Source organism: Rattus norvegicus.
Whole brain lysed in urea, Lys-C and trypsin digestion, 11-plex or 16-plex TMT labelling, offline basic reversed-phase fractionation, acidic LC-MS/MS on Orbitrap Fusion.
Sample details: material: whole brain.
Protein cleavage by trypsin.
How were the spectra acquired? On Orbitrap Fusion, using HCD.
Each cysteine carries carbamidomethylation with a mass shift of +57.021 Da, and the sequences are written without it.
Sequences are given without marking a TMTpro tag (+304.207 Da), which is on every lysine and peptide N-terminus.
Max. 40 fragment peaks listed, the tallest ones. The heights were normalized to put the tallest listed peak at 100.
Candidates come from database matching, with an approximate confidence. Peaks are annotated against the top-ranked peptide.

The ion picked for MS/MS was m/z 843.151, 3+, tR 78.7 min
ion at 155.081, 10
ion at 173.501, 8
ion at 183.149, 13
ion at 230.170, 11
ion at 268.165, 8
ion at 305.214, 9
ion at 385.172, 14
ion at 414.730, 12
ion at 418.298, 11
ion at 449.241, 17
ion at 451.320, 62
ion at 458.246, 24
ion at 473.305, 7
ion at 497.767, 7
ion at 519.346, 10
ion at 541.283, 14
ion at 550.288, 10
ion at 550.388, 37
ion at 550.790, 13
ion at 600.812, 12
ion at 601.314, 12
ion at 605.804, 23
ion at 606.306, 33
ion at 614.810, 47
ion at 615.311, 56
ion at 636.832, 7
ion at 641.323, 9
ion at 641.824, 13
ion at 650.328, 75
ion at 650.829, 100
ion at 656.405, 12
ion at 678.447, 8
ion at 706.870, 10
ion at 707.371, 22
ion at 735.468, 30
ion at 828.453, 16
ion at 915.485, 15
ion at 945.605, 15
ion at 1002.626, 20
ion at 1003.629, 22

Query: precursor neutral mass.
2526.431 Da [(m/z − 1.00728) × 3].

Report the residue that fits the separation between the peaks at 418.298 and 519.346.
For a gap of 101.048, the match is threonine (T), with residue mass 101.048.

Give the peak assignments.
451.32 y1 +K, 550.39 y2 +V, 678.45 y3 +Q, 735.47 y4 +G, 945.61 y6 +PL, 473.31 y6(2+), 1002.63 y7 +G, 418.30 b1 +L, 519.35 b2 +T, 656.41 b3 +H, 828.45 b5 +GD, 414.73 b5(2+), 915.49 b6 +S, 458.25 b6(2+), 550.29 b8(2+) +PS, 614.81 b9(2+) +E, 650.33 b10(2+) +A, 706.87 b11(2+) +L, 449.24 b6-18(2+), 497.77 b7-18(2+), 541.28 b8-18(2+), 605.80 b9-18(2+), 641.32 b10-18(2+), 155.08 internal-GP, 268.17 internal-IGP, 385.17 internal-PSEA, 305.21 tag ion, 550.79 b8(2+) M+1, 606.31 b9-18(2+) M+1, 615.31 b9(2+) M+1, 641.82 b10-18(2+) M+1, 650.83 b10(2+) M+1, 1003.63 y7 M+1

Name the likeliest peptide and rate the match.
LTHGDSPSEALIGPLGQVK
Confidence: very strong